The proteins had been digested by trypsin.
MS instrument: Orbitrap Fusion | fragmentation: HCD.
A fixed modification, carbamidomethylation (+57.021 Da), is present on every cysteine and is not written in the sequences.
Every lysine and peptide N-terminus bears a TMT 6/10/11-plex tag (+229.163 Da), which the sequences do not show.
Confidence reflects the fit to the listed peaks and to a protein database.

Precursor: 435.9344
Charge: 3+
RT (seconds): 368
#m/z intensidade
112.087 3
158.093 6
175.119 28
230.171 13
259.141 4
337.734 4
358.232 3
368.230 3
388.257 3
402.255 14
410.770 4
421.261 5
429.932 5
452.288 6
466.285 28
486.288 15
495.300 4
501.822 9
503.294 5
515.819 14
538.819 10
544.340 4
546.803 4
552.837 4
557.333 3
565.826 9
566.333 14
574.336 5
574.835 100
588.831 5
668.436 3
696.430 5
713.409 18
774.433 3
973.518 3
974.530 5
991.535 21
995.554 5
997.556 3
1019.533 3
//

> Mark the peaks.
466.285 -> b4 2+ | 175.119 -> y1 | 515.819 -> b5 2+ | 402.255 -> b3 2+ | 230.171 -> intact tag | 158.093 -> y1-NH3 | 503.294 -> y4 | 429.932 -> p-H2O 3+ | 337.734 -> b2 2+ | 495.300 -> y6 2+ | 259.141 -> y2-NH3 | 112.087 -> immonium R-NH3 | 557.333 -> b6-H2O 2+

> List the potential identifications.
SKEQVTR 99%